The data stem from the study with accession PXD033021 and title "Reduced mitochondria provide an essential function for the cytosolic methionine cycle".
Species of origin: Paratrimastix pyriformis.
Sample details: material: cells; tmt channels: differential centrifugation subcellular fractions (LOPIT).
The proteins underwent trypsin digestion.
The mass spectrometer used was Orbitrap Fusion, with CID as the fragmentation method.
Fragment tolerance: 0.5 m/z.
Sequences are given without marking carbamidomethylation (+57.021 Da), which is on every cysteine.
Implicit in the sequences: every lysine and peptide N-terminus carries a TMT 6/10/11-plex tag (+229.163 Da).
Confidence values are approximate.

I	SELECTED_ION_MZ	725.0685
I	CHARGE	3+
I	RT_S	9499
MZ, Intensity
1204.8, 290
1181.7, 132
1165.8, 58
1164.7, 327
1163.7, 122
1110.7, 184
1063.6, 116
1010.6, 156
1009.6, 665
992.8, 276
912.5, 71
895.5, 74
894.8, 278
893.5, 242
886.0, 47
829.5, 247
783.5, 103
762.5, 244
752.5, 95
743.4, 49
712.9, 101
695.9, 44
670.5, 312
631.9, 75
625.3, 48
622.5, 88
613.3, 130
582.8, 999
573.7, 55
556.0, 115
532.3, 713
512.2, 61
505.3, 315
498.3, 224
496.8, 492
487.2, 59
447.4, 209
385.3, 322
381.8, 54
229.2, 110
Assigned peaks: 385.3 -> y3 | 498.3 -> y4 | 613.3 -> y5 | 670.5 -> y6 | 783.5 -> y7 | 912.5 -> y8 | 1009.6 -> y9 | 505.3 -> y9++ | 1110.7 -> y10 | 556.0 -> y10++ | 1181.7 -> y11 | 487.2 -> b3 | 762.5 -> b5 | 381.8 -> b5++ | 893.5 -> b6 | 447.4 -> b6++ | 1063.6 -> b8 | 532.3 -> b8++ | 1164.7 -> b9 | 582.8 -> b9++ | 695.9 -> b11++ | 752.5 -> b12++ | 894.8 -> b15++ | 1163.7 -> y11-H2O | 622.5 -> b10-H2O++ | 743.4 -> b12-H2O++ | 829.5 -> b14-H2O++ | 886.0 -> b15-H2O++ | 1010.6 -> y9 isotope | 1165.8 -> b9 isotope
Candidate peptides:
1. GSLFQMVATPELGDLPLR (near certain)
Theoretical neutral mass: 2172.1816 Da; Error: +1.0 ppm; Bond coverage: 12 of 17; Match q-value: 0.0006; Protein's organism: Paratrimastix pyriformis; Order not fixed by the main ion series: G1-L3, F4-Q5, P16-R18